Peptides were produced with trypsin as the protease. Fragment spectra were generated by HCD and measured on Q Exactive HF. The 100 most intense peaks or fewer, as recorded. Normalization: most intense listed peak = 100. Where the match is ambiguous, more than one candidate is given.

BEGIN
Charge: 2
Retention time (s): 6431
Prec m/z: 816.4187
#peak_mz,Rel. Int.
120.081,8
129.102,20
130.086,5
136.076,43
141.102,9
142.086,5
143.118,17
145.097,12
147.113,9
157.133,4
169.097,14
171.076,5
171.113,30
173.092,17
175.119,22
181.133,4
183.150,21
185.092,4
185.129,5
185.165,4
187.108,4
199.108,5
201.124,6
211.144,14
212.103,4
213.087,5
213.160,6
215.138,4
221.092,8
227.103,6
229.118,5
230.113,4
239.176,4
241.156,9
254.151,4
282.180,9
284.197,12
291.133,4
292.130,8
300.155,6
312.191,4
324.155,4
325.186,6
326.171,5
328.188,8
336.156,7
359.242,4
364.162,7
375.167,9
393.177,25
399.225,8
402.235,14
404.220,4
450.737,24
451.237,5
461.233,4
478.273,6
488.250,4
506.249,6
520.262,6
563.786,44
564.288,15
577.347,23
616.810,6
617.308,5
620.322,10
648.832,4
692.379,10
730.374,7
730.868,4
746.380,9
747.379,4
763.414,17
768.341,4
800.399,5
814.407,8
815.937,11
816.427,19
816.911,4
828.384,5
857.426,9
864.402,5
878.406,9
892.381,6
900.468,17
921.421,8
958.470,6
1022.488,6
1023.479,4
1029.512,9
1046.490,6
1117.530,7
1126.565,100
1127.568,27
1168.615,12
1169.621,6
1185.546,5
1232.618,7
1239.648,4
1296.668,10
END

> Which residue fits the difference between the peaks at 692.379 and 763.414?
A residue mass of 71.037, that of alanine (A), matches the observed gap of 71.035.

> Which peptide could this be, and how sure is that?
TAYGLPEHADAFALR
Confidence: 99%

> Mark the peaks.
{"120.081": "imm(F)", "136.076": "imm(Y)", "143.118": "int GL-28", "145.097": "a2", "157.133": "int AL-28", "171.113": "int GL", "173.092": "b2", "175.119": "y1", "183.150": "int LP-28", "185.129": "int AL", "199.108": "int PE-28", "211.144": "int LP", "221.092": "int YG", "227.103": "int PE", "292.130": "int AYG", "336.156": "b3", "359.242": "y3", "364.162": "int PEH", "375.167": "b4-18", "393.177": "b4", "450.737": "y8(2+)", "451.237": "y8(2+)+i", "488.250": "b5-18", "506.249": "y9-18(2+)", "563.786": "y10(2+)", "564.288": "y10(2+)+i", "577.347": "y5", "620.322": "y11(2+)", "692.379": "y6", "730.374": "y13(2+)", "746.380": "y7-17", "747.379": "y7-17+i", "763.414": "y7", "900.468": "y8", "1029.512": "y9", "1126.565": "y10", "1127.568": "y10+i", "1239.648": "y11", "1296.668": "y12"}

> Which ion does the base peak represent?
Assignment for m/z 1126.565: y10, i.e. the last 10 residues (PEHADAFALR), charge 1+.

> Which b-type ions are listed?
b2, b3 and b4.

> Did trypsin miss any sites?
None.

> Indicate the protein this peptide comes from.
Glucosidase II subunit alpha (aagr-3, Q20239, Caenorhabditis elegans), residues 227 to 241.